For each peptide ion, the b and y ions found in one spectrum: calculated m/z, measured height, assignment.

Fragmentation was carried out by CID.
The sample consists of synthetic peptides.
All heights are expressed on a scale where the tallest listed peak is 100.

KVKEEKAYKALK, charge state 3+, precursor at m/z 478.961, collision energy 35
653.890 / 100 [y11(2+)]
644.885 / 52 [b11(2+)]
604.356 / 40 [y10(2+)]
693.429 / 27 [y6]
371.727 / 27 [b6(2+)]
411.266 / 20 [y7(2+)]
622.392 / 16 [y5]
347.218 / 14 [y6(2+)]
614.351 / 12 [b5]
407.245 / 11 [b7(2+)]
552.824 / 8 [b9(2+)]
485.308 / 7 [b4]
459.329 / 7 [y4]
588.343 / 7 [b10(2+)]
540.308 / 6 [y9(2+)]
331.234 / 5 [y3]
228.171 / 5 [b2]
742.446 / 4 [b6]
147.113 / 4 [y1]
356.266 / 3 [b3]
976.546 / 2 [b8]
260.197 / 2 [y2]
1079.609 / 2 [y9]
488.777 / 2 [b8(2+)]
950.567 / 2 [y8]
311.700 / 1 [y5(2+)]
821.524 / 1 [y7]
243.158 / 1 [b4(2+)]
813.483 / 1 [b7]
230.168 / 1 [y4(2+)]
475.787 / 1 [y8(2+)]
1104.641 / 1 [b9]
166.121 / 1 [y3(2+)]

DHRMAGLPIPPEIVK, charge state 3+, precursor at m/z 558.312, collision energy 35
682.413 / 100 [y6]
446.779 / 80 [y8(2+)]
496.261 / 63 [b9(2+)]
781.377 / 61 [b7]
391.192 / 60 [b7(2+)]
439.719 / 45 [b8(2+)]
892.550 / 31 [y8]
341.710 / 30 [y6(2+)]
540.235 / 9 [b4]
991.514 / 7 [b9]
668.293 / 5 [b6]
544.787 / 5 [b10(2+)]
795.497 / 4 [y7]
763.911 / 4 [b14(2+)]
710.921 / 4 [y13(2+)]
585.361 / 4 [y5]
334.650 / 3 [b6(2+)]
714.377 / 3 [b13(2+)]
531.832 / 2 [y10(2+)]
593.313 / 2 [b11(2+)]
657.835 / 2 [b12(2+)]
398.252 / 2 [y7(2+)]
488.308 / 1 [y4]
359.265 / 1 [y3]
611.272 / 1 [b5]
503.321 / 1 [y9(2+)]
306.140 / 1 [b5(2+)]
246.181 / 1 [y2]
253.093 / 1 [b2]
409.194 / 1 [b3]
779.450 / 1 [y14(2+)]
270.621 / 1 [b4(2+)]
1005.634 / 1 [y9]
180.136 / 1 [y3(2+)]
1133.693 / 1 [y11]
293.184 / 1 [y5(2+)]
1062.656 / 1 [y10]

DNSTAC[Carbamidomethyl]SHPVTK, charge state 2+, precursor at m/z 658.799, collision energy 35
444.282 / 100 [y4]
601.285 / 89 [y11(2+)]
828.403 / 67 [y7]
899.440 / 49 [y8]
544.264 / 42 [y10(2+)]
873.316 / 37 [b8]
668.373 / 20 [y6]
1000.488 / 19 [y9]
1069.437 / 18 [b10]
581.341 / 17 [y5]
1087.520 / 12 [y10]
248.160 / 11 [y2]
535.222 / 10 [b10(2+)]
500.748 / 10 [y9(2+)]
230.077 / 8 [b2]
347.229 / 4 [y3]
414.705 / 4 [y7(2+)]
970.368 / 4 [b9]
1170.484 / 3 [b11]
437.161 / 3 [b8(2+)]
489.194 / 2 [b5]
418.157 / 1 [b4]
736.257 / 1 [b7]
317.109 / 1 [b3]
485.688 / 1 [b9(2+)]

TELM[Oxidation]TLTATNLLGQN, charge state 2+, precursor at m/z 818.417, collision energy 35
931.484 / 100 [y9]
705.349 / 70 [b6]
759.400 / 41 [y7]
1318.692 / 35 [b12]
658.352 / 27 [y6]
877.434 / 25 [b8]
830.437 / 25 [y8]
1205.608 / 21 [b11]
806.396 / 20 [b7]
978.481 / 18 [b9]
318.141 / 10 [y3]
431.225 / 10 [y4]
1145.616 / 9 [y11]
544.309 / 9 [y5]
491.217 / 9 [b4]
1044.568 / 6 [y10]
1092.524 / 6 [b10]
592.265 / 5 [b5]
1292.651 / 3 [y12]
344.182 / 3 [b3]
1375.714 / 2 [b13]
1405.736 / 2 [y13]
261.119 / 1 [y2]
231.098 / 1 [b2]
1503.772 / 1 [b14]